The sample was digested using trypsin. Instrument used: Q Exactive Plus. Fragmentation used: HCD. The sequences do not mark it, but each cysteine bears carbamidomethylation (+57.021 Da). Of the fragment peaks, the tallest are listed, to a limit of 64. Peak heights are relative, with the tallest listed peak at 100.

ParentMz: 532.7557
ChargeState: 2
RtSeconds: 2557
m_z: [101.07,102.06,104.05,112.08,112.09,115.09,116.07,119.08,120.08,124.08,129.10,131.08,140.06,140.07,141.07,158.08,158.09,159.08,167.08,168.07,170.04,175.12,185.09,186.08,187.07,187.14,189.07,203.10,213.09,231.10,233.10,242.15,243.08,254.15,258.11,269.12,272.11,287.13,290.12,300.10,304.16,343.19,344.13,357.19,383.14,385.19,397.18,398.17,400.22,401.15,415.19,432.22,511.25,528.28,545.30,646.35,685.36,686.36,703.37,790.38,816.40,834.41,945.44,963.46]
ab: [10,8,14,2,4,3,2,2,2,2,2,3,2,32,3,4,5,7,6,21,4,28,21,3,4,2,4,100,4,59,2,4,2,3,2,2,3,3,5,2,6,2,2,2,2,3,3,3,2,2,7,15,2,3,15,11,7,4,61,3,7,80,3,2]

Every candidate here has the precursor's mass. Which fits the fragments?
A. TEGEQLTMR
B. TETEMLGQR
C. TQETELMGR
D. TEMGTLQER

Option D: TEMGTLQER. Tally of matched b and y ions: 4 for A, 4 for B, 2 for C and 9 for D.

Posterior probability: 99%
Matched peaks: y1 (175.12) | y2 (304.16) | y3 (432.22) | y4 (545.30) | y5 (646.35) | y6 (703.37) | y7 (834.41) | y8 (963.46) | b2 (231.10) | y1-17 (158.09) | y2-17 (287.13) | y3-17 (415.19) | y4-17 (528.28) | y6-18 (685.36) | y6-18^2 (343.19) | y7-18 (816.40) | y8-18 (945.44) | b2-18 (213.09) | b3-18 (344.13) | b4-18 (401.15) | a2 (203.10) | internal GT-28 (131.08) | internal GT-18 (141.07) | internal GT (159.08) | internal MG (189.07) | internal LQ (242.15) | internal QE (258.11) | internal MGT-18 (272.11) | internal MGT (290.12) | internal GTLQ (400.22) | immonium Q (101.07) | immonium E (102.06) | immonium M (104.05) | immonium R-17 (112.09)